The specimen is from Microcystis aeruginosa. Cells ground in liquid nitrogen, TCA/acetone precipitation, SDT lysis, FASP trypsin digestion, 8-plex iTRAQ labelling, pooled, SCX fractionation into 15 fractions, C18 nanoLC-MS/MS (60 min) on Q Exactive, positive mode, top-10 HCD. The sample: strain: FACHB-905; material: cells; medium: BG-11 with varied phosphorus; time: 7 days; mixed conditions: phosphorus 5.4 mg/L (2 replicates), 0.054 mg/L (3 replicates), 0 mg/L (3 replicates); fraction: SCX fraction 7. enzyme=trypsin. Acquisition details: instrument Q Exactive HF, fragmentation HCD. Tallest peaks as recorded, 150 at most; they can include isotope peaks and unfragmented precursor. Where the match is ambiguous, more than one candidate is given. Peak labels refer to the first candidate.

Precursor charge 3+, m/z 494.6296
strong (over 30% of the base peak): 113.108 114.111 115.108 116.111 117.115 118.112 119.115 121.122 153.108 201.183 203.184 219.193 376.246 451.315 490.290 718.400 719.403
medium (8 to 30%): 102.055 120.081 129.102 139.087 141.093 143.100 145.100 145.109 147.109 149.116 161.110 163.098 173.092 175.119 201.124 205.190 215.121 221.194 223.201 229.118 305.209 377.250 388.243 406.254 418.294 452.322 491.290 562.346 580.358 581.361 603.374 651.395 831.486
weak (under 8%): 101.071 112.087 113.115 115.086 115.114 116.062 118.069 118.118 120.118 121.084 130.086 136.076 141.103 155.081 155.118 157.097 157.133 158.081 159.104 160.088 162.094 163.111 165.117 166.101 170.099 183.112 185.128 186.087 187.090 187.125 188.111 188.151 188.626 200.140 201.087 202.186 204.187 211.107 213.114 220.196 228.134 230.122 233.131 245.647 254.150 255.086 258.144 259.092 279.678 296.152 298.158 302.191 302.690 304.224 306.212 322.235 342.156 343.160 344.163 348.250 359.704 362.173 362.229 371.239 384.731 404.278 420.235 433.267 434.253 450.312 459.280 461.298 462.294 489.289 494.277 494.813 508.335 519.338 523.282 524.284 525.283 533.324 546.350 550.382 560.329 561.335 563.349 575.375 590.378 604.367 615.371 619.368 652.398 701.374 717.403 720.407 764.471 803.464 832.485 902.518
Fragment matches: 451.315 [y1], 580.358 [y2], 651.395 [y3], 764.471 [y4], 376.246 [b1], 490.290 [b2], 603.374 [b3], 718.400 [b4], 831.486 [b5], 902.518 [b6], 562.346 [y2-H2O], 701.374 [b4-NH3], 348.250 [a1], 462.294 [a2], 575.375 [a3], 343.160 [int NLD], 102.055 [imm(E)], 305.209 [cleaved tag], 113.108 [reporter ion], 113.115 [reporter ion], 114.111 [reporter ion], 115.108 [reporter ion], 115.114 [reporter ion], 116.111 [reporter ion], 117.115 [reporter ion], 118.112 [reporter ion], 118.118 [reporter ion], 119.115 [reporter ion], 120.118 [reporter ion], 121.122 [reporter ion], 306.212 [cleaved tag isotope], 377.250 [b1 isotope], 452.322 [y1 isotope], 491.290 [b2 isotope], 563.349 [y2-H2O isotope], 581.361 [y2 isotope], 652.398 [y3 isotope], 719.403 [b4 isotope], 720.407 [b4 2nd isotope], 832.485 [b5 isotope]
Likeliest peptide: [+304.2054]-ANLDLAEK[+304.2054]
Probability correct: 99%
PTMs: an iTRAQ 8-plex tag on the N-terminus and an iTRAQ 8-plex tag on K8 | Molecular formula: C51[13C]14H112N16[15N]2O20 | Calculated mass: 1480.8711 Da | Precursor error: -2.8 ppm | Matched intensity: 57% | Bonds covered: 7 of 7 | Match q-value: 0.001 | Organism: Microcystis aeruginosa | Measured neutral mass: 1480.867 Da | Stretches of unproven order: none